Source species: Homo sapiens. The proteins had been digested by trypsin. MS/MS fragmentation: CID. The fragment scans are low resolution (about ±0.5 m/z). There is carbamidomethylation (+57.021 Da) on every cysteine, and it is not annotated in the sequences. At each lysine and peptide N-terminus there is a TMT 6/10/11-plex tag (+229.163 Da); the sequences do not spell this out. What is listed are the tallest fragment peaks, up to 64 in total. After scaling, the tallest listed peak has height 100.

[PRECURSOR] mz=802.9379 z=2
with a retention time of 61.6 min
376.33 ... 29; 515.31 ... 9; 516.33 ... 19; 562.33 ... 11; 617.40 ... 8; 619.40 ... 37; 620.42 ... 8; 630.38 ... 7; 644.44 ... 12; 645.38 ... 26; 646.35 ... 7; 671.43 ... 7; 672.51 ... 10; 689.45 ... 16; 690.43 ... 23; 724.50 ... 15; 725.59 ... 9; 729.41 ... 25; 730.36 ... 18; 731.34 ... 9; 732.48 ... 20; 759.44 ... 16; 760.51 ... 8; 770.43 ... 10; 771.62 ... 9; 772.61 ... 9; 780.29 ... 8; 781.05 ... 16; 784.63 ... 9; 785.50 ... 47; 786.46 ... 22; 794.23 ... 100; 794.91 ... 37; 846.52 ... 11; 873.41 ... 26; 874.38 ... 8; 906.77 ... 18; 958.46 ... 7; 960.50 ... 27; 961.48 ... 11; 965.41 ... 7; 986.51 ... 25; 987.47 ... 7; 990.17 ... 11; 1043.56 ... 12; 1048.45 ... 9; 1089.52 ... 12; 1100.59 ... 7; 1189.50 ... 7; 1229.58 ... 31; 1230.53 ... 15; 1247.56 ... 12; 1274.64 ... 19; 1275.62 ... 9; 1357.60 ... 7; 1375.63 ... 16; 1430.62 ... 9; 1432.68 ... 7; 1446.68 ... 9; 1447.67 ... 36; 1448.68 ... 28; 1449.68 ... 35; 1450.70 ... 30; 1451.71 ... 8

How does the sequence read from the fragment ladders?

At charge 2+, a precursor m/z of 802.9379 gives a neutral mass of 1603.861 Da.

y series, C-terminal residue first, counted from water plus a proton (19.018):
y1 376.33: +357.31 = K(+229.16)
y? 562.33: +186.00 = a gap consistent with W, or A + D, or E + G, or S + V
y? 619.40: +57.07 = G
y? 732.48: +113.08 = L/I
y? 846.52: +114.04 = N
y? 960.50: +113.98 = N
y? 1089.52: +129.02 = E
y? 1274.64: +185.12 = a gap consistent with A + N, or G + Q
How far from the last y ion to MH+? 330.23 = T with the terminal +229.16

The b series is read from the N-terminus and starts from a proton (1.007):
b? 516.33: +515.32 = an open gap
b? 645.38: +129.05 = E
b? 759.44: +114.06 = N
b? 873.41: +113.97 = N
b? 986.51: +113.10 = L/I
b? 1043.56: +57.05 = G
b? 1100.59: +57.03 = G
b? 1229.58: +128.99 = E
(MH+ - H2O) less the final b ion: 357.28 = K(+229.16)

So far the sequence reads T{185.12}ENNLGGEK, with masses in place of the unread parts. L = Leu or Ile.

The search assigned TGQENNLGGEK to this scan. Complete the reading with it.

185.12 = GQ (calculated 185.080)
Total: 1603.857 Da calculated, 1603.861 Da from the precursor.

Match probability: 0.99
Peaks accounted for: 376.33 y1; 516.33 b3; 562.33 y3; 617.40 a4; 619.40 y4; 620.42 y4 13C; 645.38 b4; 646.35 b4 13C; 732.48 y5; 759.44 b5; 760.51 b5 13C; 794.23 p-H2O 2+; 794.91 p-NH3 2+; 846.52 y6; 873.41 b6; 874.38 b6 13C; 958.46 a7; 960.50 y7; 961.48 y7 13C; 986.51 b7; 987.47 b7 13C; 1043.56 b8; 1089.52 y8; 1100.59 b9; 1229.58 b10; 1230.53 b10 13C; 1274.64 y10; 1275.62 y10 13C